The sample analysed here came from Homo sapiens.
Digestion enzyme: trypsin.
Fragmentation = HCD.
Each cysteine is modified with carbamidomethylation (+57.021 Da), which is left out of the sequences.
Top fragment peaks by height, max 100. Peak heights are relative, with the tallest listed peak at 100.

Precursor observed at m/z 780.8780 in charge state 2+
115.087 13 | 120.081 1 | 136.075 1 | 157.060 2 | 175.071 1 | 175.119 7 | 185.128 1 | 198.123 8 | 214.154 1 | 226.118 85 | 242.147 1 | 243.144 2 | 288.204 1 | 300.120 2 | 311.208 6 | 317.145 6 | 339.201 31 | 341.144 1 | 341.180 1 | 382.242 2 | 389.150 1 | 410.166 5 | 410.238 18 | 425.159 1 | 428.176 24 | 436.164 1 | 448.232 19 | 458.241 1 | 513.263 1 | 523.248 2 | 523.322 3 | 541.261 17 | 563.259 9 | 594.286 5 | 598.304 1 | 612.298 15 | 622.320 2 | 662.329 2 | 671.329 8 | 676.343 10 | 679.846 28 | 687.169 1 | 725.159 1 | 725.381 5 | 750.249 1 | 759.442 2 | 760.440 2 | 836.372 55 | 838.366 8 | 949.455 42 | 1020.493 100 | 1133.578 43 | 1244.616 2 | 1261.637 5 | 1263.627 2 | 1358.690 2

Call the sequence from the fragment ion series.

The precursor, m/z 780.8780 with charge state 2+, has neutral mass 1559.741 Da.

y ladder, starting at 19.018 for water plus a proton, read from the C-terminus:
y1 175.119: +156.101 = R
y2 288.204: +113.085 = L/I
y3 448.232: +160.028 = C(+57.02)
y4 563.259: +115.027 = D
y5 676.343: +113.084 = L/I
y6 836.372: +160.029 = C(+57.02)
y7 949.455: +113.083 = L/I
y8 1020.493: +71.038 = A
y9 1133.578: +113.085 = L/I
y10 1261.637: +128.059 = Q
y11 1358.690: +97.053 = P
From the final y ion to the full peptide (MH+): 202.06 = a gap consistent with A + M, or D + S

b series from the N-terminal end, starting value H+ (1.007):
b ion 300.120: +299.113 = a stretch that the mass alone does not identify
b ion 428.176: +128.056 = Q
b ion 541.261: +113.085 = L/I
b ion 612.298: +71.037 = A
b ion 725.381: +113.083 = L/I

That gives [gap 202.06]PQLALCLDCLR; these steps do not settle the rest. Each L may be isoleucine.

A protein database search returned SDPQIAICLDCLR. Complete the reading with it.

SD weighs 202.059, for the gap of 202.06.
The whole peptide comes to 1559.744 Da, against 1559.741 measured.

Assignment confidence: 99%
Annotation: 1020.493 -> y8+; 226.118 -> PQ internal; 836.372 -> y6+; 1133.578 -> y9+; 949.455 -> y7+; 339.201 -> PQI internal; 679.846 -> y11++; 428.176 -> b4+; 448.232 -> y3+; 410.238 -> PQIA internal; 541.261 -> b5+; 612.298 -> b6+; 676.343 -> y5+; 563.259 -> y4+; 671.329 -> y11-NH3++; 198.123 -> PQ-CO internal; 175.119 -> y1+; 1261.637 -> y10+; 725.381 -> b7+; 410.166 -> b4-H2O+; 594.286 -> b6-H2O+; 523.322 -> PQIAI internal; 1358.690 -> y11+; 300.120 -> b3+; 523.248 -> b5-H2O+; 622.320 -> y10-H2O++; 1244.616 -> y10-NH3+; 513.263 -> a5+; 341.144 -> DPQ internal; 175.071 -> a2+; 288.204 -> y2+; 185.128 -> IA internal; 214.154 -> QI-CO internal; 389.150 -> CLD internal; 458.241 -> IAIC internal; 242.147 -> QI internal